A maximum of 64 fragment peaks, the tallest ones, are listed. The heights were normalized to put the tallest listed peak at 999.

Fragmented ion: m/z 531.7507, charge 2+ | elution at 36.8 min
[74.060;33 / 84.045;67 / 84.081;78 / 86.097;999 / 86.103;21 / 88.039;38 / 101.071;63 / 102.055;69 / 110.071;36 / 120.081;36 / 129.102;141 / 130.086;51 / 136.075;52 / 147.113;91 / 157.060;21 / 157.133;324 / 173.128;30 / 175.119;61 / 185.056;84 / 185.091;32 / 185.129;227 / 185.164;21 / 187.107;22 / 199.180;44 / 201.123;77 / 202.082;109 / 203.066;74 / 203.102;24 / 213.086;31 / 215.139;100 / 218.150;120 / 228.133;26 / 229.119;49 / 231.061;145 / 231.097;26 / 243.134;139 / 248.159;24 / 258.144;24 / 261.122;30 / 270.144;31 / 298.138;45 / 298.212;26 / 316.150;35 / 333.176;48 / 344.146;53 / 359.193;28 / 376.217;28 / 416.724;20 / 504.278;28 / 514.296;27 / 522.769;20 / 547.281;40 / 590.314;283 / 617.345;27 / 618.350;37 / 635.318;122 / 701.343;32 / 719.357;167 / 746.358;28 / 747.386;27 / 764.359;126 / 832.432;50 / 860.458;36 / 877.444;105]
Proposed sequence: DDLEGSLDAK (prob. 0.99)
Mods: none; Error: -0.8 ppm; Explained intensity: 58%; Bond coverage: 6 of 9; Protein match: leucine--tRNA ligase (LARS2, E1B768); Position in protein: 364-373; Taxon: Bos taurus; Measured neutral mass: 1061.487 Da; Stretches of unproven order: G5-L7
Peak labels: 147.11 y1 +K, 218.15 y2 +A, 333.18 y3 +D, 590.31 y6 +GSL, 719.36 y7 +E, 832.43 y8 +L, 416.72 y8^2, 231.06 b2 +DD, 344.15 b3 +L, 129.10 y1-18, 130.09 y1-17, 201.12 y2-17, 258.14 y5-18^2, 701.34 y7-18, 88.04 a1, 203.07 a2, 316.15 a3, 215.14 int. LE-28, 229.12 int. DL, 243.13 int. LE, 84.05 imm. E-18, 84.08 imm. K-17, 86.10 imm. L/I, 102.06 imm. E
Apparently also in the isolation window: ALLEMQQTK (2+), giving 185.13 b2, 248.16 y2, 298.21 b3, 376.22 y3, 504.28 y4, 635.32 y5, 764.36 y6, 877.44 y7

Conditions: The origin of the sample is Bos taurus. Experimental condition: strain: German Holstein; material: kidney cortex and medulla; medium: total mixed ration, 15% crude protein. The digest was prepared with trypsin. Instrument of acquisition: Q Exactive HF.